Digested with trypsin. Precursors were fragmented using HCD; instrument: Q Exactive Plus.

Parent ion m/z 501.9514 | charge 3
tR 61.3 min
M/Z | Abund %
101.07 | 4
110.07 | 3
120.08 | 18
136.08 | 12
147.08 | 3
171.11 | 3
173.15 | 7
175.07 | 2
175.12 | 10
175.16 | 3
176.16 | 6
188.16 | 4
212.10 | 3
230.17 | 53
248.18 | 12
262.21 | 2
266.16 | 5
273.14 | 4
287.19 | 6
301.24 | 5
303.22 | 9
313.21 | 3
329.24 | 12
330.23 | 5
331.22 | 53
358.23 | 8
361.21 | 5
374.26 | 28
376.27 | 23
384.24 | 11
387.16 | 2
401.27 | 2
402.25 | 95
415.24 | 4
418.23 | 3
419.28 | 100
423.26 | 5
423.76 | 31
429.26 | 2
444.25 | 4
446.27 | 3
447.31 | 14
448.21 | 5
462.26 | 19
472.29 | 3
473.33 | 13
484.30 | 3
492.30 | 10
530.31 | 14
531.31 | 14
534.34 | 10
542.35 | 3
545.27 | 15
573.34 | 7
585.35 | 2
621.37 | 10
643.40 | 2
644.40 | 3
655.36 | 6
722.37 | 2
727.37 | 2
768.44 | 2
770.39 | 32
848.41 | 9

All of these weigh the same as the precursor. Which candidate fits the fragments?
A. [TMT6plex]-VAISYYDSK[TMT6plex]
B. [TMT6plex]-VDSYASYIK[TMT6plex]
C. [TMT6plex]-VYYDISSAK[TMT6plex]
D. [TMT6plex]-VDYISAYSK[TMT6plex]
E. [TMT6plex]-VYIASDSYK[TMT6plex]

Select C ([TMT6plex]-VYYDISSAK[TMT6plex]). Matches among the b and y ions: 2 for A, 2 for B, 8 for C, 2 for D and 3 for E.

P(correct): 99%
Ions assigned: [(230.17, "intact tag"), (770.39, "b4"), (376.27, "y1"), (447.31, "y2"), (329.24, "b1"), (136.08, "imm(Y)"), (621.37, "y4"), (534.34, "y3"), (492.30, "b2"), (655.36, "b3"), (301.24, "a1")]